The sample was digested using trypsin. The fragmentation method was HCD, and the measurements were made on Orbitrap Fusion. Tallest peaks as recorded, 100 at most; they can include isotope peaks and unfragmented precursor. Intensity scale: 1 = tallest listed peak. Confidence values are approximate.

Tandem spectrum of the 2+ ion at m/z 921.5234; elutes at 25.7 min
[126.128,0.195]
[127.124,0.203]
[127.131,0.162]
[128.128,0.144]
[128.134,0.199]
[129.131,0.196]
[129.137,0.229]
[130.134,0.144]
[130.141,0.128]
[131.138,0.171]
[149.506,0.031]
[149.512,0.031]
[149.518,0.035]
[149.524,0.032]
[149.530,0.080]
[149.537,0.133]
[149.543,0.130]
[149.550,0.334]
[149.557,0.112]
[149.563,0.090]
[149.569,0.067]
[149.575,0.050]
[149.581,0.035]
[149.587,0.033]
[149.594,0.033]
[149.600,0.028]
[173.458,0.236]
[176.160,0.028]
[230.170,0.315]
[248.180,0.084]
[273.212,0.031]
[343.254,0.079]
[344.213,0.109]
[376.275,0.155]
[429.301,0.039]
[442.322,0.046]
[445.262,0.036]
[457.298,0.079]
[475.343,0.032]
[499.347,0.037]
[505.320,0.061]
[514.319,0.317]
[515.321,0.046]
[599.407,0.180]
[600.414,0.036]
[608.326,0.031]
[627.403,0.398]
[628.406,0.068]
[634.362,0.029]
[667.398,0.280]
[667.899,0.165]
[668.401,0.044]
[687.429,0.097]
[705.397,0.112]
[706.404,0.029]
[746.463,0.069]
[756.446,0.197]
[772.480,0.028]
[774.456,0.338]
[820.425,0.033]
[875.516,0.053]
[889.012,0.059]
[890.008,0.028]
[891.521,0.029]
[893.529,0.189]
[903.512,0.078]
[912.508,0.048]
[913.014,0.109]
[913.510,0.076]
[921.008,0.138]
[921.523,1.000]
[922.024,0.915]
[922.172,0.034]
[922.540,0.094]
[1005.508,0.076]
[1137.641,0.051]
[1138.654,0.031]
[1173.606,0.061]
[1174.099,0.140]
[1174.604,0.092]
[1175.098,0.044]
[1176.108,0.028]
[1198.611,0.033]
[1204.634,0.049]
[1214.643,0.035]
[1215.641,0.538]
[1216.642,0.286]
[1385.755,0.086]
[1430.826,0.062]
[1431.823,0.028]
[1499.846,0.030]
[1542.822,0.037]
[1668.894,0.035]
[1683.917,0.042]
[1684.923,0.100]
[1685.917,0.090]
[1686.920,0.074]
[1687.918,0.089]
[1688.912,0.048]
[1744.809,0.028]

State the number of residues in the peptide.
A total of 13 residues.

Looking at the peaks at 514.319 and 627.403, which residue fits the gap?
The step is 113.084; leucine or isoleucine (L/I) has residue mass 113.084 and matches it.

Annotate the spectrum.
p++ at 921.523 | p++ iso1 at 922.024 | y9 at 1215.641 | b4 at 627.403 | b3 at 514.319 | tag ion at 230.170 | y9 iso1 at 1216.642 | tag reporter at 129.137 | tag reporter at 127.124 | tag reporter at 128.134 | tag reporter at 129.131 | tag reporter at 126.128 | a4 at 599.407 | tag reporter at 131.138 | tag reporter at 127.131 | y1 at 376.275 | tag reporter at 130.134 | tag reporter at 128.128 | tag reporter at 130.141 | y4 at 705.397 | p-NH3++ at 913.014 | b1 at 344.213 | y11 at 1385.755 | b2 at 457.298 | y7 at 1005.508 | p-NH3++ iso1 at 913.510 | b4 iso1 at 628.406 | y2 at 505.320 | b9 at 1137.641 | p-H2O++ at 912.508 | b3 iso1 at 515.321 | a2 at 429.301 | a4 iso1 at 600.414 | y9-NH3 at 1198.611 | y5 at 820.425 | b9 iso1 at 1138.654 | y9++ at 608.326 | y3 at 634.362 | y4 iso1 at 706.404

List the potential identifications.
1. [TMT6plex]-NLGIPLGQDAEEK[TMT6plex] (confidence 0.99)